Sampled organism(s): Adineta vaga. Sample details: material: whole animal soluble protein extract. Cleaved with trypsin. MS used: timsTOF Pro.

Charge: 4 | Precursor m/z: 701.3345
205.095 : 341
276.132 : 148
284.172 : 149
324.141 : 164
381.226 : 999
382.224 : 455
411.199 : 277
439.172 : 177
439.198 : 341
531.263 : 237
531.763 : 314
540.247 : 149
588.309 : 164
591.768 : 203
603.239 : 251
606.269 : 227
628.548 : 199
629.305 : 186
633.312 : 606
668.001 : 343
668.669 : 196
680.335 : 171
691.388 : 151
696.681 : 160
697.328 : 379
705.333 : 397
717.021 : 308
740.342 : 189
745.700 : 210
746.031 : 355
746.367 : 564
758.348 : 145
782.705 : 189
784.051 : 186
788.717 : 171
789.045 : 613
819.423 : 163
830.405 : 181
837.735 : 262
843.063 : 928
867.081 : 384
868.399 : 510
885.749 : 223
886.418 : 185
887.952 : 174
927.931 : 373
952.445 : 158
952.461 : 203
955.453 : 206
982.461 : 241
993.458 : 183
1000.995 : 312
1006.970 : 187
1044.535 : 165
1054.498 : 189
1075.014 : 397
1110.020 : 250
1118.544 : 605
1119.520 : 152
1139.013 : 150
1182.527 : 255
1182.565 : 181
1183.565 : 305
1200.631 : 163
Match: FGAYESFVQNHLVQAEYWHDPHK 99%
PTMs: none | Elemental formula: C131H176N34O36 | Matched intensity: 41% | Cleavages seen: 13 of 22 | Measured neutral mass: 2801.309 Da
Peaks accounted for:
- 205.095: b2
- 276.132: b3
- 284.172: y2
- 381.226: y3
- 439.172: int. WHD
- 439.198: b4
- 591.768: y9^2
- 633.312: y5
- 697.328: b12^2
- 705.333: y11^2
- 745.700: y18^3
- 746.031: y18^3 iso1
- 746.367: y18^3 iso2
- 788.717: y19^3
- 830.405: y13^2
- 843.063: y20^3
- 885.749: y22^3
- 982.461: y7
- 1000.995: y16^2
- 1182.527: y9
- 1182.565: y19^2